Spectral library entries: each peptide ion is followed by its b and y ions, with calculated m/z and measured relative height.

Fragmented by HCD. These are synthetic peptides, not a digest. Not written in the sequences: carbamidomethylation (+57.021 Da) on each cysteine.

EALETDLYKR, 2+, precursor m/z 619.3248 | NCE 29
175.119 20 y1
201.087 53 b2
303.214 11 y2
314.171 16 b3
398.222 17 y6²⁺
443.214 7 b4
462.743 16 y7²⁺
466.277 20 y3
519.285 56 y8²⁺
554.803 21 y9²⁺
579.361 36 y4
659.288 3 b6
694.388 36 y5
795.436 100 y6
924.479 84 y7
1037.563 36 y8
1108.600 4 y9

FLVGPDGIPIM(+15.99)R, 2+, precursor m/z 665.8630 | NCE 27
175.119 3 y1
261.160 100 b2
322.154 2 y2
360.228 13 b3
417.250 10 b4
435.238 1 y3
457.742 44 y8²⁺
486.253 32 y9²⁺
532.291 93 y4
535.787 43 y10²⁺
592.329 4 y11²⁺
629.329 1 b6
645.375 4 y5
686.351 2 b7
702.397 18 y6
799.435 6 b8
817.424 5 y7
914.476 34 y8
971.498 65 y9
1070.566 21 y10

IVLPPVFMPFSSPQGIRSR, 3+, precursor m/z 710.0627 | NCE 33
175.119 4 y1
213.160 53 b2
262.151 2 y2
326.244 5 b3
407.238 2 y7²⁺
450.754 1 y8²⁺
567.804 2 y10²⁺
616.331 46 y11²⁺
681.851 19 y12²⁺
755.385 36 y13²⁺
804.919 16 y14²⁺
813.469 1 y7
853.446 82 y15²⁺
901.972 100 y16²⁺
958.514 23 y17²⁺
1008.048 2 y18²⁺
1231.654 5 y11

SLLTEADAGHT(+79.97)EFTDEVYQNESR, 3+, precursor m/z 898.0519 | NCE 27
175.119 9 y1
201.123 48 b2
262.151 8 y2
314.207 21 b3
398.683 7 y6²⁺
415.255 9 b4
505.237 26 y4
544.298 9 b5
633.295 37 y5
730.362 8 b7
777.330 12 b14²⁺
796.358 100 y6
834.843 13 b15²⁺
895.427 33 y7
899.364 18 b16²⁺
981.897 13 y16²⁺
1024.469 18 y8
1039.410 12 y17²⁺
1074.929 18 y18²⁺
1139.496 37 y9
1189.974 39 y20²⁺
1240.544 16 y10
1246.516 37 y21²⁺
1305.536 7 b12
1387.612 10 y11

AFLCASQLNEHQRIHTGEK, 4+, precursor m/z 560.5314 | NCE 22
219.113 29 b2
332.197 8 b3
492.228 2 b4
530.610 1 y13³⁺
553.297 1 y9²⁺
559.620 12 y14³⁺
583.299 26 y15³⁺
636.643 73 y16³⁺
674.338 100 y17³⁺
723.360 3 y18³⁺
731.381 5 y12²⁺
795.411 2 y13²⁺
838.927 7 y14²⁺
874.445 10 y15²⁺
954.461 2 y16²⁺

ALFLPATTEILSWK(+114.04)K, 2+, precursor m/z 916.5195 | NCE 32
147.113 4 y1
185.128 24 b2
332.197 70 b3
389.251 9 y2
445.281 6 b4
575.330 9 y3
662.362 24 y4
694.383 28 y11²⁺
750.925 9 y12²⁺
775.446 13 y5
888.530 7 y6
1017.573 8 y7
1118.620 9 y8
1219.668 9 y9
1290.705 7 y10
1387.758 100 y11
1500.842 5 y12

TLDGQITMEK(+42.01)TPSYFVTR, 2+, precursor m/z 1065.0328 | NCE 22
175.119 4 y1
215.139 2 b2
276.167 11 y2
330.166 2 b3
375.235 13 y3
515.246 19 b5
522.303 17 y4
628.330 26 b6
685.367 6 y5
729.378 11 b7
772.399 2 y6
860.418 13 b8
869.452 100 y7
900.453 7 y15²⁺
957.967 8 y16²⁺
970.499 59 y8
989.461 13 b9
1140.605 30 y9
1159.566 19 b10
1260.614 27 b11
1269.647 32 y10
1400.688 23 y11
1501.736 48 y12
1614.820 12 y13